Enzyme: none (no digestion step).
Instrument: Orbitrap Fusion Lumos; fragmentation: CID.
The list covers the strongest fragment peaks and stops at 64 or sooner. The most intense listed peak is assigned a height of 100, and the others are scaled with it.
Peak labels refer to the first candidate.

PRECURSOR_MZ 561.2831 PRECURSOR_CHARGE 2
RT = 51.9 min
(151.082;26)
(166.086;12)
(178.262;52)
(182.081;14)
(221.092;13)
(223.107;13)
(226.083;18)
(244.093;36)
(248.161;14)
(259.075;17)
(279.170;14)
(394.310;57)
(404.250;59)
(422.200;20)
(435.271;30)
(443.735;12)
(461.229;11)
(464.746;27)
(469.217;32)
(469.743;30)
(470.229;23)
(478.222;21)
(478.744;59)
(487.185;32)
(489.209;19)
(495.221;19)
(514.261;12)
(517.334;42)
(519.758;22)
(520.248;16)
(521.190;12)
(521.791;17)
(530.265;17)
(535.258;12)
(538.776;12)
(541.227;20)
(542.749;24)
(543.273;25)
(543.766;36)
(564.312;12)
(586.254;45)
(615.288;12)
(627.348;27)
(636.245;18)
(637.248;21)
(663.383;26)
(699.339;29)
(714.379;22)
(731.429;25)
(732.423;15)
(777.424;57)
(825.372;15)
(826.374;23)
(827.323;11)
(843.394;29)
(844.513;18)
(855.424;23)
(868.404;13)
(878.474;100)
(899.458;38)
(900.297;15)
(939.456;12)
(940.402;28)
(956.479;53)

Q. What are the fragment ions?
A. y1 +F = 166.086, y2 +G = 223.107, y5 +SGQ = 495.221, b4 = 514.261, b5 +L = 627.348, b6 +S = 714.379, b8 +GQ = 899.458, b9 +G = 956.479, b9++ = 478.744, b9-NH3 = 939.456, b9-H2O++ = 469.743, b9-NH3++ = 470.229

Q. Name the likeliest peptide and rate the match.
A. RELDLSGQGF, probability 99%

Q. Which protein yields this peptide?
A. F-box/LRR-repeat protein 6 (FBXL6, Q8N531), residues 443 to 452.

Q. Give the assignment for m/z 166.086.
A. That peak, m/z 166.086, is y1: the last residue (F), charge 1+.